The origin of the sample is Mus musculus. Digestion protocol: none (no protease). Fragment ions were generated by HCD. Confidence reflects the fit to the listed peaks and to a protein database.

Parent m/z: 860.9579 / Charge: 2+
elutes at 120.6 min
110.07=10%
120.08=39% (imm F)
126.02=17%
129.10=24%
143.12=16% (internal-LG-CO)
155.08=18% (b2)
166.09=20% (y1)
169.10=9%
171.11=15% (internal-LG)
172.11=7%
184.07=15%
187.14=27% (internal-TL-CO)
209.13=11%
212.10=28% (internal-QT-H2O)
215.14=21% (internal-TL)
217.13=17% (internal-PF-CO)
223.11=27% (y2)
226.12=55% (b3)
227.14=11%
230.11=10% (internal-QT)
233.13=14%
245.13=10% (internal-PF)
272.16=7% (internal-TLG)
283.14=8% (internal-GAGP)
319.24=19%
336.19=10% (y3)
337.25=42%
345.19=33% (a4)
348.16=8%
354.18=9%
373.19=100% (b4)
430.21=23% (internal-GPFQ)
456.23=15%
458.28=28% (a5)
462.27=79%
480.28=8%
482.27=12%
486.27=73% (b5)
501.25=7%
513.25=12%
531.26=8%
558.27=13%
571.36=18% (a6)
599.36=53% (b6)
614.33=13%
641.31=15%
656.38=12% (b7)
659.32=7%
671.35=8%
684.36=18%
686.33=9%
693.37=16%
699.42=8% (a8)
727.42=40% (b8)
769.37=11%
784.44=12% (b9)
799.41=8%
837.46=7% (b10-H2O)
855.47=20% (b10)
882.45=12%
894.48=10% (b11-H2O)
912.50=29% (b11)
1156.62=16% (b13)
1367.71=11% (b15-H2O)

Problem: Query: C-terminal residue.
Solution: F (phenylalanine).

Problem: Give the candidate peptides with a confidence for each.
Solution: PGAFILGAGAGPFQTLGF, very strong, 99%

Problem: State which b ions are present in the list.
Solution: b2, b3, b4, b5, b6, b7, b8, b9, b10, b11 and b13.

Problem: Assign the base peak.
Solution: The identity of the m/z 373.19 peak is b4: the first 4 residues (PGAF), charge 1+.

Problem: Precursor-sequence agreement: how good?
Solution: Calculated m/z: 860.9565; error: +1.6 ppm.

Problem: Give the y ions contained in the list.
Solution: y1, y2 and y3.